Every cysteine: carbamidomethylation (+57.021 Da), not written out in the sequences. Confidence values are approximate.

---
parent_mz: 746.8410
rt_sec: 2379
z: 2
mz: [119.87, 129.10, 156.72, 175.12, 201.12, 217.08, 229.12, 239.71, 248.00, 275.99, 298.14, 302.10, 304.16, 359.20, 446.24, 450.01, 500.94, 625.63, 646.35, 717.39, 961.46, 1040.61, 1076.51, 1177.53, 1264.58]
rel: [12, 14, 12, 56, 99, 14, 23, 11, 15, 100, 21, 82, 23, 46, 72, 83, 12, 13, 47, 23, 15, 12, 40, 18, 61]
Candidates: {"EVSTDDEASLSPSR": "confident, 99%"}
Chemical formula: C59H97N17O28; Intensity explained: 54%; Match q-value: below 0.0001; Precursor neutral mass: 1491.667 Da; Residues the ladder does not order: E1-V2, T4-D5, D6-E7, S9-L10, P12-S13
Ion assignments: 175.12 [y(1)] | 359.20 [y(3)] | 446.24 [y(4)] | 646.35 [y(6)] | 717.39 [y(7)] | 961.46 [y(9)] | 1177.53 [y(11)] | 1264.58 [y(12)] | 229.12 [b(2)] | 298.14 [b(3)-H2O] | 201.12 [a(2)] | 217.08 [int TD]

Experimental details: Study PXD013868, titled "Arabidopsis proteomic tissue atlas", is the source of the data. Taxonomy: Arabidopsis thaliana. Recorded for this sample: strain: Columbia-0; genotype: wild type. Digestion was done with trypsin. Run on Q Exactive HF, fragmented with HCD.